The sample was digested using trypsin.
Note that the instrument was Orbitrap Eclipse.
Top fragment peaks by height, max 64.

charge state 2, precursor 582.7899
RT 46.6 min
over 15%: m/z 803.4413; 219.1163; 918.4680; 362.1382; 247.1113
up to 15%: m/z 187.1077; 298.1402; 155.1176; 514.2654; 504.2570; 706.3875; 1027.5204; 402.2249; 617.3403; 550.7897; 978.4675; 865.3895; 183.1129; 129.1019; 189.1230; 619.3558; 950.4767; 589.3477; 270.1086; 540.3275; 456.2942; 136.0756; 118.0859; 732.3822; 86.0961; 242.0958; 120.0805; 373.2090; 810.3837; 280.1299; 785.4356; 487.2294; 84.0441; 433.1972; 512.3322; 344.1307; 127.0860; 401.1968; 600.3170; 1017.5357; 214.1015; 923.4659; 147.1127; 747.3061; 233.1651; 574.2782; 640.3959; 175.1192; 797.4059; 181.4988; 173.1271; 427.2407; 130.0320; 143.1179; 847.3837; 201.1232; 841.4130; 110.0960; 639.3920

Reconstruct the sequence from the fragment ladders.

Precursor record: m/z 582.7899 | charge 2+ | neutral mass 1163.565 Da.

y series, reading in from the C-terminus, initial value water plus a proton (19.018):
y2 187.1077: +168.0899 = a gap that fits A + P (order open)
y4 456.2942: +269.1865 = a gap that fits L/I + R (order open)
y5 619.3558: +163.0616 = Y
y6 706.3875: +87.0317 = S
y7 803.4413: +97.0538 = P
y8 918.4680: +115.0267 = D
y9 1017.5357: +99.0677 = V
Spacing between the final y ion and MH+: 147.04 = M(+15.99)

b series, read from the N-terminus, beginning at a proton (1.007):
b2 247.1113: +246.1040 = a gap that fits M(+15.99) + V (order open)
b3 362.1382: +115.0269 = D
b? 865.3895: +503.2513 = an unread stretch
b? 978.4675: +113.0780 = L/I
Gap from the last b ion to MH+ - H2O: 168.09 = a gap that fits A + P (order open)

Given the precursor mass, the b ion at 865.3895 and the y ion at 456.2942 break bonds that are 156.10 apart: R

From these steps alone: M[Oxidation]VDPSYRL{168.0899}. Any L could be I.

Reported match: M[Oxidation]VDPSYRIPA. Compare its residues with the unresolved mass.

The gap of 168.0899 is PA, calculated 168.090.
Peptide mass: 1163.564 Da (calculated).

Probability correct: 99%
Peaks accounted for: L/I immonium 86.0961; Y immonium 136.0756; b2-CH4SO 183.1129; y2 187.1077; a2 219.1163; b2 247.1113; b3-CH4SO 298.1402; b3-H2O 344.1307; b3 362.1382; y7^2 402.2249; b7^2 433.1972; y4 456.2942; internal PSYR 504.2570; parent-CH4SO^2 550.7897; parent-NH3^2 574.2782; internal PSYRI 617.3403; y5 619.3558; y6 706.3875; y7-H2O 785.4356; y7 803.4413; b7-H2O 847.3837; b7 865.3895; y8 918.4680; a8 950.4767; b8 978.4675; y9 1017.5357